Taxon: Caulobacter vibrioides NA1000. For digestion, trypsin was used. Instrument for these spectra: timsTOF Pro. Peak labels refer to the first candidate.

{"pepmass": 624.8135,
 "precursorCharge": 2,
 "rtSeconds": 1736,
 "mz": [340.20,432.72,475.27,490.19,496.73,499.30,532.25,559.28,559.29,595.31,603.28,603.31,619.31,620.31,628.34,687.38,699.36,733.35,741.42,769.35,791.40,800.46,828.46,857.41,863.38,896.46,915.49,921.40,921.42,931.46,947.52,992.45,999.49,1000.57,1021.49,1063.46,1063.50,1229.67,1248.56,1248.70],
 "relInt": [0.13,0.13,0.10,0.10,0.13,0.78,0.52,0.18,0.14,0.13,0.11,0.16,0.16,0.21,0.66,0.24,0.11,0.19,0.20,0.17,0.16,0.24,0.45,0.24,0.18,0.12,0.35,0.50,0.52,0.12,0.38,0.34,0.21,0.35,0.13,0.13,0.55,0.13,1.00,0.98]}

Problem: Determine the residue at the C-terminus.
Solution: That is arginine (R).

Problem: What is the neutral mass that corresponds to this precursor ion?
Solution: 1247.612 Da, which is the difference m/z − 1.00728 multiplied by 2.

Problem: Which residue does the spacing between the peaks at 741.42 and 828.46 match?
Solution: Gap 87.04: serine (S), residue mass 87.03.

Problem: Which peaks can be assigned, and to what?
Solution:
b5-H2O	490.19
y4	499.30
b6-H2O	603.28
y5	628.34
y6	741.42
y7	828.46
y8	915.49

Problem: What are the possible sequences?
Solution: ADFSSIEPVQR
ID confidence: 0.99
Not ruled out: none in contention
Probable co-eluting peptide: SVAAGMNPM[Oxidation]DLK/2 at m/z 625.30, with y5 619.31, y6 733.35, y8 921.42, y9 992.45, y10 1063.50